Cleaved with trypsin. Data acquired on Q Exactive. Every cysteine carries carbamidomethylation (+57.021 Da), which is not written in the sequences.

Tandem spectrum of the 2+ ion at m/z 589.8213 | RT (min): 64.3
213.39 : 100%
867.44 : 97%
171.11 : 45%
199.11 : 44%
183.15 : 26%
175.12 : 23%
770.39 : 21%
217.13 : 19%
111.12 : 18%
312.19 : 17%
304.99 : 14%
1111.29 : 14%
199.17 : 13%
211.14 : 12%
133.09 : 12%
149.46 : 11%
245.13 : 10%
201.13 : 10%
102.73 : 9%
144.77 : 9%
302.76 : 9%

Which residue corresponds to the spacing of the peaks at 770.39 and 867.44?
The gap comes to 97.05. The residue that fits is proline (P), residue mass 97.05.

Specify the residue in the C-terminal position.
It is arginine (R).

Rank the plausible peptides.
{"TPLPFYVWR": "99%"}

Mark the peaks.
867.44 = y6, 171.11 = a2, 199.11 = b2, 183.15 = int. PL-CO, 175.12 = y1, 770.39 = y5, 217.13 = int. PF-CO, 312.19 = b3, 211.14 = int. PL, 245.13 = int. PF

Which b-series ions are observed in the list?
b2 and b3.

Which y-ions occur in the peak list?
y1, y5 and y6.

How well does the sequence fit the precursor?
m/z (calc) = 589.8215; error = -0.3 ppm.